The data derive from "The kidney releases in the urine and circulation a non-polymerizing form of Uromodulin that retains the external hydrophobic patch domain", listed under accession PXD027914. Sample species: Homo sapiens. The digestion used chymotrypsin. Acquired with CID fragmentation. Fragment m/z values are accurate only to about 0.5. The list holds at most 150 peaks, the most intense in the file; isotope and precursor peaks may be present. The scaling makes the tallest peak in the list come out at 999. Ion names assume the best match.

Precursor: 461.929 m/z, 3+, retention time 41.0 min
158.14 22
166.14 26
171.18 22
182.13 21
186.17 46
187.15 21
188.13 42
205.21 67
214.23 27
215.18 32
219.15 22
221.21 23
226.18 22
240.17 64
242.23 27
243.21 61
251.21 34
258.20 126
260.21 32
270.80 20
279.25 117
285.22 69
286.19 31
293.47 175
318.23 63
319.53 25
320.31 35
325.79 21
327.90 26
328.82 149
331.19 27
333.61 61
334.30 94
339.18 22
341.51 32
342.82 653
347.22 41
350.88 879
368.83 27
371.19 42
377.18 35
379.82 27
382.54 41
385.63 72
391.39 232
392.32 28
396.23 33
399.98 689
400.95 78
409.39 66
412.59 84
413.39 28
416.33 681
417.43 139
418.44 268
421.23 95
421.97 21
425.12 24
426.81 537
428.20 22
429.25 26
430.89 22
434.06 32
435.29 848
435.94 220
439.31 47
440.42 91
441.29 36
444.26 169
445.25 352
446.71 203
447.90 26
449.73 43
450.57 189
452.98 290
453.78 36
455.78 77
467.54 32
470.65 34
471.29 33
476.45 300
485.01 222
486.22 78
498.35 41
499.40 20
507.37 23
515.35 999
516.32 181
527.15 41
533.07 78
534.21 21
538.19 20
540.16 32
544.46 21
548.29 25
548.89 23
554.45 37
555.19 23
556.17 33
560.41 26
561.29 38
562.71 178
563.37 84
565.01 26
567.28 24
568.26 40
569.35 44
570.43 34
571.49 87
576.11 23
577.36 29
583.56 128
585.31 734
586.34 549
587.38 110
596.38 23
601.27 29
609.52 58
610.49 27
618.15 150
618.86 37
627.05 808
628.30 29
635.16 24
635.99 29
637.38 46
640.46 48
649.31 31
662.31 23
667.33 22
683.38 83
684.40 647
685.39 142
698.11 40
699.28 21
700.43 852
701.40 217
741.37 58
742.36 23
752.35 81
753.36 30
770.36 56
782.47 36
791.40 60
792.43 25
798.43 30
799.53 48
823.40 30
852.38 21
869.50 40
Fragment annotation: y2 = 260.21, y3 = 416.33, y4 = 515.35, y4 2+ = 258.20, y5 = 586.34, y6 = 700.43, y6 2+ = 350.88, y7 = 799.53, y10 2+ = 571.49, b2 = 243.21, b3 = 371.19, b5 = 585.31, b6 = 684.40, b6 2+ = 342.82, b7 = 798.43, b7 2+ = 399.98, b8 = 869.50, b8 2+ = 435.29, b9 2+ = 485.01, b11 2+ = 627.05, y6-NH3 = 683.38, y3 M+1 = 417.43, y4 M+1 = 516.32, y5 M+1 = 587.38, b6 M+1 = 685.39, y6 M+1 = 701.40
Likeliest peptide: NKQDVVNAVRQL (99%)
Chemical formula: C58H102N20O19 | Protein: Collagen alpha-3(VI) chain (COL6A3, P12111) | Residues: 1087-1098 | Organism: Homo sapiens | Observed mass: 1382.765 Da | Termini: one end was not made by the enzyme | Order taken from the database: N1-K2, D4-V5